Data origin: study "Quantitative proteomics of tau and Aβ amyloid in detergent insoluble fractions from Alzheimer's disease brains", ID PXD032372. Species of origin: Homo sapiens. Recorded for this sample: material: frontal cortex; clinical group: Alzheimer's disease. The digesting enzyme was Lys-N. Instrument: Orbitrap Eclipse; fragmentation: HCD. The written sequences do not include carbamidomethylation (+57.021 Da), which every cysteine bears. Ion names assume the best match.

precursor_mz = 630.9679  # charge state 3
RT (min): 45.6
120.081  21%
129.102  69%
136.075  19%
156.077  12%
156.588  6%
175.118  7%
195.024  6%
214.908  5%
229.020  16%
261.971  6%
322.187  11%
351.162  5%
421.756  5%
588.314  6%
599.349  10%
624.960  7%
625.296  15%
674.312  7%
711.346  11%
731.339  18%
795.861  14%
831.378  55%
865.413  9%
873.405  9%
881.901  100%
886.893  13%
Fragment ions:
ion	m/z
imm F	120.081
y1	175.118
y2	322.187
parent-H2O+++	624.960
parent-NH3+++	625.296
y10++	674.312
y11++	731.339
y12++	795.861
y13++	831.378
y14++	881.901
Ranked matches:
  KTAENFRQFCTGEFR (0.99)
Modified residues: only the fixed ones
Monoisotopic mass: 1889.8843 Da
Precursor mass error: -1.3 ppm
Matched intensity: 55%
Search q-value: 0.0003
Protein match: Peptidyl-prolyl cis-trans isomerase H (PPIH, O43447)
Residues: 38-52